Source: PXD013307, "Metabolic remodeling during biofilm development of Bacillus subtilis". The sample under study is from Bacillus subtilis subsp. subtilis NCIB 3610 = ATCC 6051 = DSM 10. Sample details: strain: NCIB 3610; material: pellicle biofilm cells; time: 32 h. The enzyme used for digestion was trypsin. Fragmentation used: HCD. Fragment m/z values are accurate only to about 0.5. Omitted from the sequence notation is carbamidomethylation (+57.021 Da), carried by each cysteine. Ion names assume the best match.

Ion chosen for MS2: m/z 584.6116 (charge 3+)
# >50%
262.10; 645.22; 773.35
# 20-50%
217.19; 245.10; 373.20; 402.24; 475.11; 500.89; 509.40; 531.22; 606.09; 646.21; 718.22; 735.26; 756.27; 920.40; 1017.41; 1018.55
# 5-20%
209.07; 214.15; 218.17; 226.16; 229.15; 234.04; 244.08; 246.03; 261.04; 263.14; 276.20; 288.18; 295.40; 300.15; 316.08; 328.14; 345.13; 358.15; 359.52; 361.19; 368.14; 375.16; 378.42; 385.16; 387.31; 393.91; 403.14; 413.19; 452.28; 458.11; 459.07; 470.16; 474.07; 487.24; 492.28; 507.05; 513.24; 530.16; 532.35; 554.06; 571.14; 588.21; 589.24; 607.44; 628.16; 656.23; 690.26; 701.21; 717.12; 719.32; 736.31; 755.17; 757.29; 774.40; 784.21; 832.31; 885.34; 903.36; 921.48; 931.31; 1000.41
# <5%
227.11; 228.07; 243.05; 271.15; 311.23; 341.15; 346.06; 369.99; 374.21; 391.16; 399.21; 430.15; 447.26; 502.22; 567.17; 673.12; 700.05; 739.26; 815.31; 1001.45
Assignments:
  288.18 y(2)
  402.24 y(3)
  531.22 y(4)
  645.22 y(5)
  773.35 y(6)
  920.40 y(7)
  1017.41 y(8)
  509.40 y(8)++
  262.10 b(2)
  361.19 b(3)
  475.11 b(4)
  606.09 b(5)
  735.26 b(6)
  832.31 b(7)
  271.15 y(2)-NH3
  385.16 y(3)-NH3
  513.24 y(4)-H2O
  756.27 y(6)-NH3
  1000.41 y(8)-NH3
  244.08 b(2)-H2O
  458.11 b(4)-NH3
  588.21 b(5)-H2O
  589.24 b(5)-NH3
  718.22 b(6)-NH3
  234.04 a(2)
  403.14 y(3) iso1
  532.35 y(4) iso1
  646.21 y(5) iso1
  719.32 b(6)-NH3 iso1
  736.31 b(6) iso1
  757.29 y(6)-NH3 iso1
  774.40 y(6) iso1
  921.48 y(7) iso1
  1001.45 y(8)-NH3 iso1
  1018.55 y(8) iso1
Top candidate: FNVNMEPFQNENIR (99%)
Mods: none; Elemental formula: C76H114N22O24S; Theoretical neutral mass: 1750.8097 Da; Error: +1.9 ppm; Protein match: Dipeptide-binding protein DppE (dppE, P26906); Species: Bacillus subtilis; Measured neutral mass: 1750.813 Da; Residues the ladder does not order: F1-N2, I13-R14